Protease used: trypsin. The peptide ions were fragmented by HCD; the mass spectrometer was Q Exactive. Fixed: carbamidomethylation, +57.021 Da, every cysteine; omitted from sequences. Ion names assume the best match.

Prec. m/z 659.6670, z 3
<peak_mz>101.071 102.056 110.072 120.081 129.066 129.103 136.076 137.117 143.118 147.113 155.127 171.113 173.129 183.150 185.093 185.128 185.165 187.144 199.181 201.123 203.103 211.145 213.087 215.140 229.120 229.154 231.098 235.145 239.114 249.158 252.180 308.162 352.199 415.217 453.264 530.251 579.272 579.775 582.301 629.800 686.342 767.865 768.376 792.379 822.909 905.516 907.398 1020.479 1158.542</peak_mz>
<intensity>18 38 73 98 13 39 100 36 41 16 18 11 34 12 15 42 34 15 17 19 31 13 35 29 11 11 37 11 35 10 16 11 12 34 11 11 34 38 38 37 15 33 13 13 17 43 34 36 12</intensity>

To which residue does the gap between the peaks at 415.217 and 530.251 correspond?
The gap amounts to 115.034; the matching residue is aspartate (D) at residue mass 115.027.

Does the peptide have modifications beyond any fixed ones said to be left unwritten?
Yes, list a heavy SILAC label on R16.

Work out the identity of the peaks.
m/z 185.128: y1
m/z 415.217: y3
m/z 530.251: y4
m/z 792.379: y6
m/z 907.398: y7
m/z 1020.479: y8
m/z 579.272: y9++
m/z 629.800: y10++
m/z 686.342: y11++
m/z 767.865: y12++
m/z 231.098: b2
m/z 213.087: b2-H2O
m/z 102.056: a1
m/z 203.103: a2
m/z 187.144: int TL-CO
m/z 215.140: int TL
m/z 239.114: int TH
m/z 352.199: int LTH
m/z 110.072: H immonium
m/z 136.076: Y immonium
m/z 579.775: y9++ iso1

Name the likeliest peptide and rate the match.
1. ETLVYLTHLDYVDTER(+10) (almost certain)

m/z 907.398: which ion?
The identity of the m/z 907.398 peak is y7: the last 7 residues (DYVDTER), charge 1+.

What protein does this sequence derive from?
Exportin-1 (XPO1, O14980, Homo sapiens), residues 459 to 474.

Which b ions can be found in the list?
b2.